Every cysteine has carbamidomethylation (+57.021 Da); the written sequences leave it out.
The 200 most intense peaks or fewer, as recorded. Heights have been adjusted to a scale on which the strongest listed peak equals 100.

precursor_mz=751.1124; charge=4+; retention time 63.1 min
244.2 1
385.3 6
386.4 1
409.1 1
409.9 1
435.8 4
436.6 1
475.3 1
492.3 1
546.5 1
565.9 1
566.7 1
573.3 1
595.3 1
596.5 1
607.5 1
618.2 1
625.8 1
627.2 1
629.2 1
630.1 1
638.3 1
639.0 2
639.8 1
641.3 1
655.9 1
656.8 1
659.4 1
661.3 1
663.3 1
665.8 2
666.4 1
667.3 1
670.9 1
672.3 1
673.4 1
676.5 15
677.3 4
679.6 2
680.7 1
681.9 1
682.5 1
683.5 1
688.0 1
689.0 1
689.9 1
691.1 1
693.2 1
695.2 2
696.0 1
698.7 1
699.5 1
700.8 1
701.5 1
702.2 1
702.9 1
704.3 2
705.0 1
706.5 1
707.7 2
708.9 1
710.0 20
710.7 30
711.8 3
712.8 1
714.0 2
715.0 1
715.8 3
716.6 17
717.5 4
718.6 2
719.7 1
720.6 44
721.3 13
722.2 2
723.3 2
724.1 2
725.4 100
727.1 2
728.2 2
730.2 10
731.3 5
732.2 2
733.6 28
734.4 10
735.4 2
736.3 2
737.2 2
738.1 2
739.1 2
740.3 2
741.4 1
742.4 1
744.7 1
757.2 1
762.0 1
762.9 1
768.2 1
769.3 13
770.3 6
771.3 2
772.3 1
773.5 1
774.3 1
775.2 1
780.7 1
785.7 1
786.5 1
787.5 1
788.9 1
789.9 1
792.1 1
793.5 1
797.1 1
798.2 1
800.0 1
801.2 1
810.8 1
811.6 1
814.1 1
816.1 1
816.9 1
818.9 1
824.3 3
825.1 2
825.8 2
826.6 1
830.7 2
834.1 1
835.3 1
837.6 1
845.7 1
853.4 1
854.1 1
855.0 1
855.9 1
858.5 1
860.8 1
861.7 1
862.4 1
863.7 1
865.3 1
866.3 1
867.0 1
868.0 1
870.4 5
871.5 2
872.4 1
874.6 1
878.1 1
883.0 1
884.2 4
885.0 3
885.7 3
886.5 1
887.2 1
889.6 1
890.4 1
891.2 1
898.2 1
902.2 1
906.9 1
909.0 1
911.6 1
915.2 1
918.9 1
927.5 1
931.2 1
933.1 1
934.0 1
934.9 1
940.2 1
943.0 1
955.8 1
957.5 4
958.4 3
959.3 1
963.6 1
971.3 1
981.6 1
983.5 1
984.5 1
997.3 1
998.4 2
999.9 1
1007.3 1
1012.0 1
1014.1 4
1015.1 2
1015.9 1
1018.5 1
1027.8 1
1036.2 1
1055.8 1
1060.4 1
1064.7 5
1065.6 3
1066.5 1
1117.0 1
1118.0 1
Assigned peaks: nothing assigned
Putative peptide: unknown
Observed mass: 3000.420 Da

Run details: Peptides were produced with trypsin as the protease. Fragmentation | CID. Fragment m/z values are accurate only to about 0.5.